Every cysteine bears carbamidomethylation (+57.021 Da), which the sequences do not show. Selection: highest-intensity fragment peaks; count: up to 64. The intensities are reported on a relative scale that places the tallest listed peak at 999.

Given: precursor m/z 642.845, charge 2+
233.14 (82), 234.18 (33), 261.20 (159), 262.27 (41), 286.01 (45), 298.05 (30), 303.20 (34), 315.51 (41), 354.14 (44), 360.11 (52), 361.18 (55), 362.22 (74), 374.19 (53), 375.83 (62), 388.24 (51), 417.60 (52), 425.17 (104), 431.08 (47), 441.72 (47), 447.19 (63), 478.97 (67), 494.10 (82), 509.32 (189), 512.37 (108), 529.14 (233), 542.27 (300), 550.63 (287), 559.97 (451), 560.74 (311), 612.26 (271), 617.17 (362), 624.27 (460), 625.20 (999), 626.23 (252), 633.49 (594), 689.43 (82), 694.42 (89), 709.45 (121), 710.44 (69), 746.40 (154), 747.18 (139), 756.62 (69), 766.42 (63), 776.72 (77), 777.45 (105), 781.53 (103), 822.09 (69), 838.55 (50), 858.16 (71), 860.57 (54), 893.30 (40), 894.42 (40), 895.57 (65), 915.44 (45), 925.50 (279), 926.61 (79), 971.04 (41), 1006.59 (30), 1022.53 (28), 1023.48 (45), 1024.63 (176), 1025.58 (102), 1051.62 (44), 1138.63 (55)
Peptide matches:
* LFVSELSFQSK - very strong, 99%
Modifications: none | Formula: C60H93N13O18 | Intensity explained: 28% | Backbone bonds with an ion: 9 of 10 | Protein: Importin subunit beta-5 (KAP114, P53067) | Species: Saccharomyces cerevisiae | Residues the ladder does not order: L1-F2
Peak assignments: a2 233.14, y2 234.18, b2 261.20, y3 362.22, b4 447.19, y4 509.32, parent-H2O²⁺ 633.49, b6 689.43, y6 709.45, y6+i 710.44, y7 838.55, a8 895.57, y8 925.50, y8+i 926.61, y9-H2O 1006.59, y9 1024.63, y9+i 1025.58, b9 1051.62, b10 1138.63

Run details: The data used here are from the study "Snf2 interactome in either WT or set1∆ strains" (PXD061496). Organism: Saccharomyces cerevisiae. Sample conditions: material: Snf2-GFP affinity purification; extract: GFP nanobody pull-down, in-gel trypsin digest. Cleaved with trypsin. Instrument = Orbitrap Fusion. Expect fragment mass errors of up to 0.5 m/z.